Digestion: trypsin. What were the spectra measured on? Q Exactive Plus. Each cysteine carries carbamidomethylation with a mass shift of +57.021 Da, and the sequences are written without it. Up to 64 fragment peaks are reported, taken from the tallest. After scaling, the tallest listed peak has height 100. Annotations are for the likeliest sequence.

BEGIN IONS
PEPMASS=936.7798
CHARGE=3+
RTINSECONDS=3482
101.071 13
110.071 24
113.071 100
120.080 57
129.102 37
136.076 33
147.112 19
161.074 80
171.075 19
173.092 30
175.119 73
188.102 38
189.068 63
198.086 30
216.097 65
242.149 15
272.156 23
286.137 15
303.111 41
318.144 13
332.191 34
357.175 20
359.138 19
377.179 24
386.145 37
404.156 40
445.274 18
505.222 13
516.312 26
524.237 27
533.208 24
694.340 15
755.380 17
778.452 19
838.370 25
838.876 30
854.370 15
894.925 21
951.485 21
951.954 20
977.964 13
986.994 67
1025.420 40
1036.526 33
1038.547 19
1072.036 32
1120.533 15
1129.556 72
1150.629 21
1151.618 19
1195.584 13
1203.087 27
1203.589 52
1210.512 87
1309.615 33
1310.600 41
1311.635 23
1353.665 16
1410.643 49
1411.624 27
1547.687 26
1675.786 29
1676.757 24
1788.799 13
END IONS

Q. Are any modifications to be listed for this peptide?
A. Modifications to report: none.

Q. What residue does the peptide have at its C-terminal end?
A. Arginine [R].

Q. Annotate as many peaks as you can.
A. [(101.071, "immonium Q"), (110.071, "immonium H"), (120.080, "immonium F"), (161.074, "a2"), (175.119, "y1"), (188.102, "internal NT-CO"), (189.068, "b2"), (198.086, "internal NT-H2O"), (216.097, "internal NT"), (242.149, "internal AVA"), (286.137, "internal DAV"), (303.111, "b3"), (357.175, "internal DAVA"), (377.179, "y3"), (386.145, "b4-H2O"), (404.156, "b4"), (524.237, "y4"), (533.208, "b5-H2O"), (694.340, "y6"), (838.370, "y16^2"), (838.876, "y16^2 isotope"), (854.370, "y7"), (894.925, "y17^2"), (951.485, "y18^2"), (977.964, "b20^2"), (986.994, "y19^2"), (1036.526, "y20^2"), (1072.036, "y21^2"), (1120.533, "y22-H2O^2"), (1129.556, "y22^2"), (1203.087, "y23^2"), (1203.589, "y23^2 isotope"), (1210.512, "y11"), (1309.615, "y12"), (1410.643, "y13"), (1547.687, "y14"), (1675.786, "y16")]

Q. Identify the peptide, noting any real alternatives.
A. {"GMNTFDAVALLGAHTVGQGNCGLFSDR": 0.99}

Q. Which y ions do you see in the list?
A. y1, y3, y4, y6, y7, y11, y12, y13, y14, y16, y17, y18, y19, y20, y21, y22 and y23.

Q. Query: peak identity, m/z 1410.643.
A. Assignment for m/z 1410.643: y13, i.e. the last 13 residues (TVGQGNCGLFSDR), charge 1+.

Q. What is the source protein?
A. Peroxidase 57 (PER57, Q43729), residues 172 to 198.